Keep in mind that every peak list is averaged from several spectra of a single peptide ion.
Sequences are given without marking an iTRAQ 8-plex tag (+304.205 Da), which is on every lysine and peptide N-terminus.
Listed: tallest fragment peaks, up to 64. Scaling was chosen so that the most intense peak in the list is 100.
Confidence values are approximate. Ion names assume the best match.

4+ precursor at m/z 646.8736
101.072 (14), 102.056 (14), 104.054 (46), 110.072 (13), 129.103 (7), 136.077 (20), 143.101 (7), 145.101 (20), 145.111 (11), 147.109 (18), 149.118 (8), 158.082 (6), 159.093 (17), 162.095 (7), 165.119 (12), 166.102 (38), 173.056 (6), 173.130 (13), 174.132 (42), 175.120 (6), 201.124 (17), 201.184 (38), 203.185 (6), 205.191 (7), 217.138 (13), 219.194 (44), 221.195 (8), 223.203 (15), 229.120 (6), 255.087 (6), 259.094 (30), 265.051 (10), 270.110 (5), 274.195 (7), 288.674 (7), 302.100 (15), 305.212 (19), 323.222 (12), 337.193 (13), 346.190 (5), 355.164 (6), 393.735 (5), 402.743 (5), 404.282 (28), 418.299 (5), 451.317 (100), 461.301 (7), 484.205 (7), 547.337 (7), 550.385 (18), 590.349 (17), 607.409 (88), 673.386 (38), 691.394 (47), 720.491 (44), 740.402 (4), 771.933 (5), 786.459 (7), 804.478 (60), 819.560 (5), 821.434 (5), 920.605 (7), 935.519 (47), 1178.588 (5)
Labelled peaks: y(1) 451.317 | y(2) 550.385 | y(3) 607.409 | y(4) 720.491 | y(5) 819.560 | y(6) 920.605 | b(1) 404.282 | b(2) 461.301 | b(3) 590.349 | b(4) 691.394 | b(5) 804.478 | b(4)-H2O 673.386 | b(5)-H2O 786.459 | internal-GD 173.056 | internal-VT-CO 173.130 | internal-VT 201.124 | internal-EV 229.120 | internal-GDE 302.100 | imm E 102.056 | imm M 104.054 | tag ion 305.212
Suggested sequence: VGETLM(ox)IGDEVTVTVLGVK - 99%
Elemental formula: C100[13C]14H198N26[15N]2O36S; Calculated monoisotopic mass: 2583.4655 Da; Matched intensity: 51%; Backbone bonds with an ion: 11 of 18; Protein: Carbon storage regulator (csrA, P69913); Organism: Escherichia coli; Residues whose order the peaks leave open: M6-V13

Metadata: Sample from Escherichia coli. Fragmented by HCD.